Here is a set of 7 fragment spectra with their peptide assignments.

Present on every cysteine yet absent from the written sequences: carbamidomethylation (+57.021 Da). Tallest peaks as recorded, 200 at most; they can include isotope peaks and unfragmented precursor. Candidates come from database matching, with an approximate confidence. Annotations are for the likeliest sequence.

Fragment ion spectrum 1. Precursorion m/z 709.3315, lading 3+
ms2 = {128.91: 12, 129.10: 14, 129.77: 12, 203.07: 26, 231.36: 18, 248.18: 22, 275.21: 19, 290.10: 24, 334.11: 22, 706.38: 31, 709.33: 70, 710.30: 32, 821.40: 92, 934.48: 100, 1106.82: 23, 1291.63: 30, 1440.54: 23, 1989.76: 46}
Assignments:
* 275.21 = y2+
* 706.38 = y7+
* 821.40 = y8+
* 934.48 = y9+
* 1291.63 = y12+
* 203.07 = b2+
* 290.10 = b3+
* 129.10 = y1-H2O+
* 709.33 = parent+++
Possible sequences:
1. SDSVM[+15.9949]DAIDEILDAASSDKK: fairly confident, 90%
Mods: oxidation on M5; Formula: C86H144N22O38S; Mass error: -0.3 ppm; Order not shown by the fragments: S1-D2, V4-I8, D9-I11, A14-D18

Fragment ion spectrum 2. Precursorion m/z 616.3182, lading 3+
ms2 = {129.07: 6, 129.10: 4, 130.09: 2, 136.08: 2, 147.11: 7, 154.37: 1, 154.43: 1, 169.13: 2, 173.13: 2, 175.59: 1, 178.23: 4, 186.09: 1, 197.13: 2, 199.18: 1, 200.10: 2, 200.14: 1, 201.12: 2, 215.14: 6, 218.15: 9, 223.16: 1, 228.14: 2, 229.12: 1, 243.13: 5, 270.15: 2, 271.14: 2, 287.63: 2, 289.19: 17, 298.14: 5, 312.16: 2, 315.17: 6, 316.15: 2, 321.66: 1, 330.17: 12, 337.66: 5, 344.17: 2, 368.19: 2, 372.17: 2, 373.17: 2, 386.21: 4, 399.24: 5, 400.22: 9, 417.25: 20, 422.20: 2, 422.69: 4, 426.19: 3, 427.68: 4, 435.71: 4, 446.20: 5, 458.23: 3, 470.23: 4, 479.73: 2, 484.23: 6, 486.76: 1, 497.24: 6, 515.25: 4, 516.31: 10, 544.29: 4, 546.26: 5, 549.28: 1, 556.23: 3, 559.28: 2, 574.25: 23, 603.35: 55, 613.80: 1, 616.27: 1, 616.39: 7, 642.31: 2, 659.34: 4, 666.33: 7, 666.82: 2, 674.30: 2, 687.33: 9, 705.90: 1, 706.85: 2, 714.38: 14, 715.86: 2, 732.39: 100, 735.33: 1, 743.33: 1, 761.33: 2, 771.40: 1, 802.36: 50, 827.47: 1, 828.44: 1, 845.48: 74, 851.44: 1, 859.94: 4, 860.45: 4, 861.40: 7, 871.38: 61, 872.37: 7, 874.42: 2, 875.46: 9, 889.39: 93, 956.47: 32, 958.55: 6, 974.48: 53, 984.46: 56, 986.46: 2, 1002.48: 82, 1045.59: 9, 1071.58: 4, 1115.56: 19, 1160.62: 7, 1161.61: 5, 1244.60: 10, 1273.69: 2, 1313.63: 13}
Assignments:
* 147.11 = y1+
* 218.15 = y2+
* 289.19 = y3+
* 417.25 = y4+
* 516.31 = y5+
* 603.35 = y6+
* 732.39 = y7+
* 845.48 = y8+
* 958.55 = y9+
* 1045.59 = y10+
* 1160.62 = y11+
* 1273.69 = y12+
* 859.94 = y16++
* 129.07 = b2+
* 186.09 = b3+
* 574.25 = b6+
* 287.63 = b6++
* 687.33 = b7+
* 344.17 = b7++
* 802.36 = b8+
* 889.39 = b9+
* 1002.48 = b10+
* 1115.56 = b11+
* 1244.60 = b12+
* 666.33 = b13++
* 715.86 = b14++
* 129.10 = y1-H2O+
* 130.09 = y1-NH3+
* 200.14 = y2-H2O+
* 201.12 = y2-NH3+
* 399.24 = y4-H2O+
* 400.22 = y4-NH3+
* 714.38 = y7-H2O+
* 827.47 = y8-H2O+
* 828.44 = y8-NH3+
* 851.44 = y16-NH3++
* 871.38 = b9-H2O+
* 872.37 = b9-NH3+
* 984.46 = b10-H2O+
* 549.28 = b11-H2O++
* 613.80 = b12-H2O++
* 1313.63 = b13-H2O+
* 706.85 = b14-H2O++
* 546.26 = a6+
* 659.34 = a7+
* 861.40 = a9+
* 974.48 = a10+
* 200.10 = internal QA
* 215.14 = internal LE-CO
* 228.14 = internal VQ
* 229.12 = internal ID
* 243.13 = internal LE
* 271.14 = internal QAA
* 298.14 = internal IDS-H2O
* 315.17 = internal SVQ
* 316.15 = internal IDS
* 386.21 = internal SVQA
* 860.45 = y16++ isotope
Possible sequences:
1. GAGNHHIDSLLESVQAAK: confident, 99%
Mods: none; Formula: C78H127N25O27; Mass error: -0.3 ppm; Order not shown by the fragments: G1-A2, N4-H6

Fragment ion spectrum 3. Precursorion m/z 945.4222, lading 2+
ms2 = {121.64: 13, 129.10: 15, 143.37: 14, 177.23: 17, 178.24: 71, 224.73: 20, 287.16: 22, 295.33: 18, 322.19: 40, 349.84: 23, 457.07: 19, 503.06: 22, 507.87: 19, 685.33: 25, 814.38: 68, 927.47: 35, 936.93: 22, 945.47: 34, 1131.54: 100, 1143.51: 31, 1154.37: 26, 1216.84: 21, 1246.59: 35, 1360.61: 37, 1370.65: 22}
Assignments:
* 322.19 = y2+
* 685.33 = y5+
* 814.38 = y6+
* 927.47 = y7+
* 1131.54 = y9+
* 1246.59 = y10+
* 1360.61 = y11+
Possible sequences:
1. QTDANNDGFIEYAEFR: fairly confident, 90%
Mods: none; Formula: C82H116N22O30; Mass error: +3.7 ppm; Order not shown by the fragments: Q1-N5, G8-F9, Y12-E14, F15-R16

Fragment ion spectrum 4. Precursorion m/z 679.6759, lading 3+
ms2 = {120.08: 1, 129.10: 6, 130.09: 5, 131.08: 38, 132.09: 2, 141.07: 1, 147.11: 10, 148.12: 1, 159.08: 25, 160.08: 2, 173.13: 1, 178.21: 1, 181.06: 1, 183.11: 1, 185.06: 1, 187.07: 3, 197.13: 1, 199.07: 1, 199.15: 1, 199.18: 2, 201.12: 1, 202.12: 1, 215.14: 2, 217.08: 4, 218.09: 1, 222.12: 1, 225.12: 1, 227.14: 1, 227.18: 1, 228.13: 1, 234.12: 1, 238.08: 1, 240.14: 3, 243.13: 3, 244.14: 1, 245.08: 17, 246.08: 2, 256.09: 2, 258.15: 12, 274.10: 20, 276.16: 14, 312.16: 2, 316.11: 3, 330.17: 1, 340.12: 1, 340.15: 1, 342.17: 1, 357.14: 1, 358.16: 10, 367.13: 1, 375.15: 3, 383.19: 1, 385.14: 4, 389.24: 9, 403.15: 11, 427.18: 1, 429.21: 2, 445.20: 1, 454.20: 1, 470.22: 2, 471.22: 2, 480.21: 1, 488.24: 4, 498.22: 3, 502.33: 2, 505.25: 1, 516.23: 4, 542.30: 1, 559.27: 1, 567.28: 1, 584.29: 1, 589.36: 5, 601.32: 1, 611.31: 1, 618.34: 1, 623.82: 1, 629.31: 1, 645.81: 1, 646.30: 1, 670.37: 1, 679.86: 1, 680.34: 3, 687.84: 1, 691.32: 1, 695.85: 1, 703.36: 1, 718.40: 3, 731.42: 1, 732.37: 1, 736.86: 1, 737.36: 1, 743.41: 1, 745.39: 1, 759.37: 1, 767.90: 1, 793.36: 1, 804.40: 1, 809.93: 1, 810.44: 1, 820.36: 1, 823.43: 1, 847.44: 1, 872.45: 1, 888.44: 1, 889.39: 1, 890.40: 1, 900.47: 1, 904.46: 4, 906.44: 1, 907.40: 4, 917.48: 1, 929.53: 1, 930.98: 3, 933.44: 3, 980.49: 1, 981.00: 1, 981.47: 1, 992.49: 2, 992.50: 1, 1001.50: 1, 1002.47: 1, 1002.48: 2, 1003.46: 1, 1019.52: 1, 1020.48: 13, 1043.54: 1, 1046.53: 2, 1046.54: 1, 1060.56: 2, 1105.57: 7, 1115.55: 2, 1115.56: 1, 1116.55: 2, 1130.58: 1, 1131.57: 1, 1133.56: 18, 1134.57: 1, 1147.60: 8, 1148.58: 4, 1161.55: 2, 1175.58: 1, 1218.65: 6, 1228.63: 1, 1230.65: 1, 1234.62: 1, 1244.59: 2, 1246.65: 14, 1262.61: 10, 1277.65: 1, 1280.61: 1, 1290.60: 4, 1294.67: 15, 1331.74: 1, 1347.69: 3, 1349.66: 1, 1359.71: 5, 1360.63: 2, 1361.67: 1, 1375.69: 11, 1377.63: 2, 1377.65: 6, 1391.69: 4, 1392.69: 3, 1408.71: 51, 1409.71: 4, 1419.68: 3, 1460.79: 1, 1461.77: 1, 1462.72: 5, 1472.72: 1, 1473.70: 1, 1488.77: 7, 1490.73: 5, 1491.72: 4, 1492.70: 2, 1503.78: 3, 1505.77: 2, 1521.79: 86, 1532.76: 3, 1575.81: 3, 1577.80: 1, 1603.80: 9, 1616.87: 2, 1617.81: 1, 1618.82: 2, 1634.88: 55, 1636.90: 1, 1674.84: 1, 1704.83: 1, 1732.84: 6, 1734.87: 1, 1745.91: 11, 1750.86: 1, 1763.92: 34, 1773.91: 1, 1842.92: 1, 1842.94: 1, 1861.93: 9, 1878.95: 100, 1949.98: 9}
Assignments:
* 147.11 = y1+
* 276.16 = y2+
* 389.24 = y3+
* 502.33 = y4+
* 589.36 = y5+
* 718.40 = y6+
* 847.44 = y7+
* 904.46 = y8+
* 1060.56 = y9+
* 1147.60 = y10+
* 1294.67 = y11+
* 1408.71 = y12+
* 1521.79 = y13+
* 1634.88 = y14+
* 1763.92 = y15+
* 1878.95 = y16+
* 1949.98 = y17+
* 159.08 = b2+
* 274.10 = b3+
* 403.15 = b4+
* 516.23 = b5+
* 629.31 = b6+
* 1133.56 = b10+
* 567.28 = b10++
* 129.10 = y1-H2O+
* 130.09 = y1-NH3+
* 258.15 = y2-H2O+
* 1043.54 = y9-NH3+
* 1391.69 = y12-NH3+
* 695.85 = y12-H2O++
* 1503.78 = y13-H2O+
* 1616.87 = y14-H2O+
* 1745.91 = y15-H2O+
* 1861.93 = y16-NH3+
* 930.98 = y16-H2O++
* 141.07 = b2-H2O+
* 256.09 = b3-H2O+
* 385.14 = b4-H2O+
* 498.22 = b5-H2O+
* 611.31 = b6-H2O+
* 1115.55 = b10-H2O+
* 131.08 = a2+
* 375.15 = a4+
* 488.24 = a5+
* 601.32 = a6+
* 1105.57 = a10+
* 173.13 = internal SL-CO
* 183.11 = internal SL-H2O
* 187.07 = internal AD
* 199.07 = internal ES-H2O
* 199.18 = internal LL-CO
* 201.12 = internal SL
* 215.14 = internal EL-CO
* 217.08 = internal ES
* 225.12 = internal EL-H2O
* 227.18 = internal LL
* 228.13 = internal LN
* 243.13 = internal EL
* 245.08 = internal DE
* 312.16 = internal ESL-H2O
* 316.11 = internal ADE
* 330.17 = internal ESL
* 340.15 = internal DEL-H2O
* 358.16 = internal DEL
* 505.25 = internal NFSR
* 120.08 = imm(F)
* 132.09 = a2+ isotope
* 148.12 = y1+ isotope
* 160.08 = b2+ isotope
* 218.09 = internal ES isotope
* 244.14 = internal EL isotope
* 246.08 = internal DE isotope
* 1116.55 = b10-H2O+ isotope
* 1392.69 = y12-NH3+ isotope
* 1409.71 = y12+ isotope
Possible sequences:
1. SADELLNFSRGEESLLEK: confident, 99%
Mods: none; Formula: C87H141N23O33; Mass error: -0.2 ppm; Order not shown by the fragments: none

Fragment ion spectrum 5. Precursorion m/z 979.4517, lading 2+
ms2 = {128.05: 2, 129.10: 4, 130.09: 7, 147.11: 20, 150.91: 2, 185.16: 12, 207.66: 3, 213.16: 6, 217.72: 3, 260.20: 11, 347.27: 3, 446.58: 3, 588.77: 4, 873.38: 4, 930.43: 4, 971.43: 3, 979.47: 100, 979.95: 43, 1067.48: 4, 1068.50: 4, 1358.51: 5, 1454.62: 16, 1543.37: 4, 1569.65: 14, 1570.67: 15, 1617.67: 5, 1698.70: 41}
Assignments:
* 147.11 = y1+
* 260.20 = y2+
* 1067.48 = y8+
* 1617.67 = y12+
* 873.38 = y13++
* 213.16 = b2+
* 588.77 = b9++
* 1454.62 = b11+
* 1569.65 = b12+
* 1698.70 = b13+
* 129.10 = y1-H2O+
* 130.09 = y1-NH3+
* 185.16 = a2+
Possible sequences:
1. VLQCQFDREYDDELK: confident, 99%
Mods: only the fixed ones; Formula: C84H128N22O30S; Mass error: +0.1 ppm; Order not shown by the fragments: V1-L2, C4-D7, R8-E9, Y10-D11

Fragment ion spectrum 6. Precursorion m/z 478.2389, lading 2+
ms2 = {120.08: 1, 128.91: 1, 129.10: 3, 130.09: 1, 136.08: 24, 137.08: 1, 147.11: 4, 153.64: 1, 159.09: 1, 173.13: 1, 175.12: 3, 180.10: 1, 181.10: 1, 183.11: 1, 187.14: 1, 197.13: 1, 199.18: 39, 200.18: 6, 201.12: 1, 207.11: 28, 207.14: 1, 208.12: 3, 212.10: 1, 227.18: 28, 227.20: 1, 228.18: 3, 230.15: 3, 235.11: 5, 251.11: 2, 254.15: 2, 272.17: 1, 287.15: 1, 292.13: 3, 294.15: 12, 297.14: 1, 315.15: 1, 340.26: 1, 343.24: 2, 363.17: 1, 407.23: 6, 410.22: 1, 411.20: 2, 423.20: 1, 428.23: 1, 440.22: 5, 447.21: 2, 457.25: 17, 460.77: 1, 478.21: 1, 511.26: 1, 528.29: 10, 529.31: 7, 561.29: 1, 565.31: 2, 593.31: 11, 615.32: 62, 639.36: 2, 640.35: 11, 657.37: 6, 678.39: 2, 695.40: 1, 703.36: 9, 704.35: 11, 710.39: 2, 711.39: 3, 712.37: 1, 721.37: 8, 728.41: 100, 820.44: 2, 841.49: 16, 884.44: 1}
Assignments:
* 147.11 = y1+
* 294.15 = y2+
* 407.23 = y3+
* 593.31 = y4+
* 721.37 = y5+
* 884.44 = y6+
* 235.11 = b2+
* 363.17 = b3+
* 129.10 = y1-H2O+
* 130.09 = y1-NH3+
* 230.15 = y2-CH4SO+
* 343.24 = y3-CH4SO+
* 657.37 = y5-CH4SO+
* 704.35 = y5-NH3+
* 820.44 = y6-CH4SO+
* 207.11 = a2+
* 428.23 = internal QWI
* 447.21 = internal WIM[+15.9949]
* 478.21 = internal YQW
* 136.08 = imm(Y)
* 159.09 = imm(W)
* 137.08 = imm(Y) isotope
* 208.12 = a2+ isotope
Possible sequences:
1. AYQWIM[+15.9949]K: confident, 99%
Mods: oxidation on M6; Formula: C45H66N10O11S; Mass error: -0.1 ppm; Order not shown by the fragments: none

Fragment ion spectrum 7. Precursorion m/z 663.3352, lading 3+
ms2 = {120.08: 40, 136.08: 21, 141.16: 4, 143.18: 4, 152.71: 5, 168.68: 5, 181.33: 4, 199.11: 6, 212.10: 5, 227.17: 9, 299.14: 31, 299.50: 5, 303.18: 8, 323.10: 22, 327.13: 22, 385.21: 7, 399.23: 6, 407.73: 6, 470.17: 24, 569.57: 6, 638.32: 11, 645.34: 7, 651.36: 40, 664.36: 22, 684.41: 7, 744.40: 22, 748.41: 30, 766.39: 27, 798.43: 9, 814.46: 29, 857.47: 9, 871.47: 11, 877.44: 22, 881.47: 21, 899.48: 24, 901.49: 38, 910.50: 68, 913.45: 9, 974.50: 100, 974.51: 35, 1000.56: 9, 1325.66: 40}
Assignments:
* 748.41 = y6+
* 877.44 = y7+
* 974.50 = y8+
* 638.32 = b6+
* 766.39 = b7+
* 913.45 = b8+
* 684.41 = y6-CH4SO+
* 910.50 = y8-CH4SO+
* 651.36 = internal PRPTAQ
* 120.08 = imm(F)
Possible sequences:
1. DPRPTAQFTPEELAM[+15.9949]LR: fairly confident, 90%
Mods: oxidation on M15; Formula: C86H138N24O28S; Mass error: +0.2 ppm; Order not shown by the fragments: D1-A6, E12-R17

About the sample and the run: Organisms in this study: Spodoptera frugiperda and Trichoplusia ni. Proteins were subjected to digestion with trypsin. The software merged each recognised isotope cluster into one peak at charge 1.